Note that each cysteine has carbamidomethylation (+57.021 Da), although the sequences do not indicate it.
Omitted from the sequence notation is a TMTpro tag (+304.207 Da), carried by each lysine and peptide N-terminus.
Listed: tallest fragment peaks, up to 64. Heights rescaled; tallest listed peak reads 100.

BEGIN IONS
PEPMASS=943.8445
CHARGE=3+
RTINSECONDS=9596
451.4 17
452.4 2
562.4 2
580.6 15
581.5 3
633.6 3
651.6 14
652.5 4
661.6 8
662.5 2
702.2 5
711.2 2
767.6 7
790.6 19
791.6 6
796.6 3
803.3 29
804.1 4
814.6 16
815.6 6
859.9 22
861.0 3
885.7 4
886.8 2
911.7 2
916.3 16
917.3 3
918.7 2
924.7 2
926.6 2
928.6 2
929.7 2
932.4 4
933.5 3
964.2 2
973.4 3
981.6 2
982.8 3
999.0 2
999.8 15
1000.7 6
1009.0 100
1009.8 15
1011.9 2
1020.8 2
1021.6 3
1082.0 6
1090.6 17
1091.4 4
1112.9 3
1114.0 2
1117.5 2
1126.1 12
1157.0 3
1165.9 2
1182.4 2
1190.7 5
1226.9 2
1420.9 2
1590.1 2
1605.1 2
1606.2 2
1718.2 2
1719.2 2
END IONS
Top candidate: DAGIEPGPDTYLALLNAYAEK - high, 99%
Elemental formula: C116[13C]14H203N25[15N]4O40; Matched intensity: 74%; Bonds covered: 12 of 20; Neutral mass: 2828.512 Da; Stretches of unproven order: D1-I4, P6-Y11
Identified fragments: b17 2+ (1009.0), b13 2+ (803.3), b14 2+ (859.9), b5 (790.6), y1 (451.4), b15 2+ (916.3), y4 (814.6), y6 or b17-H2O 2+ (999.8), y2 (580.6), y3 (651.6), b19 2+ (1126.1), b4 (661.6), b12 2+ (767.6), y4 isotope (815.6), b5 isotope (791.6), b11-H2O 2+ (702.2), y5 (885.7), y3 isotope (652.5), y7 (1112.9), y4-H2O (796.6), b16 2+ (973.4), y2 isotope (581.5), b4 isotope (662.5), y5 isotope (886.8), y7 isotope (1114.0), b11 2+ (711.2), y6-H2O (981.6), b11 (1420.9), y1 isotope (452.4)

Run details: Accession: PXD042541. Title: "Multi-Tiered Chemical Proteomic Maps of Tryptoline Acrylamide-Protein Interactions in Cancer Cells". Origin (species): Homo sapiens. Experimental condition: strain: Ramos; material: cells. Protease used: trypsin. For these spectra the fragmentation method was CID. Fragment m/z values are accurate only to about 0.5.